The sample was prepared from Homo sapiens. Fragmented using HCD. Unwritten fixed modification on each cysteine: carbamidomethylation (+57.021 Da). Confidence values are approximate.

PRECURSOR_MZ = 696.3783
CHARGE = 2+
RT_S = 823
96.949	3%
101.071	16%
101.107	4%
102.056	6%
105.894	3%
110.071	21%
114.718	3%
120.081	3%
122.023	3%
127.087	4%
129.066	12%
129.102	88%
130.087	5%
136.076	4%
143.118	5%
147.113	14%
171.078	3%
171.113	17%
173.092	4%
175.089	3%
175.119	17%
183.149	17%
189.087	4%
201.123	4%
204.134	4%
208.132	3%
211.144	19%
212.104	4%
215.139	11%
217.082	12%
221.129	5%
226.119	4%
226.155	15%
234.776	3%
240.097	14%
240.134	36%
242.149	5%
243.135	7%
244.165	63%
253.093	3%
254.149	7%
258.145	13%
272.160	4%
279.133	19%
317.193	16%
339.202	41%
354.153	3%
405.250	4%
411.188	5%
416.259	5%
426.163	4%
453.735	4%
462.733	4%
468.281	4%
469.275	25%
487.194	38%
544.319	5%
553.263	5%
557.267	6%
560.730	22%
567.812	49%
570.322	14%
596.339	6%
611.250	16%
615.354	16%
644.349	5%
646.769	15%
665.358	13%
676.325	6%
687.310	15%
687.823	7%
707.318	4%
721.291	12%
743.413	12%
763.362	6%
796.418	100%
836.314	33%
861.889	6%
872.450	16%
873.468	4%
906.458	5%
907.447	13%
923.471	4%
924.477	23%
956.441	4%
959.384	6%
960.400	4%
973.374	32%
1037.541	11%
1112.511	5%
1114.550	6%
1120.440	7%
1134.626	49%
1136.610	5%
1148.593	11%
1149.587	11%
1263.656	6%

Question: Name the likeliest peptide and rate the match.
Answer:
* KEPIQPETPQPK, near certain, 99%

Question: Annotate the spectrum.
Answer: 796.418 is y7, 129.102 is y1-H2O, 244.165 is y2, 567.812 is y10 2+, 339.202 is int PIQ, 240.134 is b2-H2O, 469.275 is y4, 924.477 is y8, 101.071 is Q immonium, 226.155 is y2-H2O, 570.322 is y5, 147.113 is y1, 258.145 is b2, 907.447 is y8-NH3, 1149.587 is b10 isotope, 1148.593 is b10, 1263.656 is y11, 102.056 is E immonium, 596.339 is b5, 906.458 is b8-NH3, 553.263 is int PETPQ, 130.087 is y1-NH3, 468.281 is b4, 101.107 is a1, 453.735 is b8-NH3 2+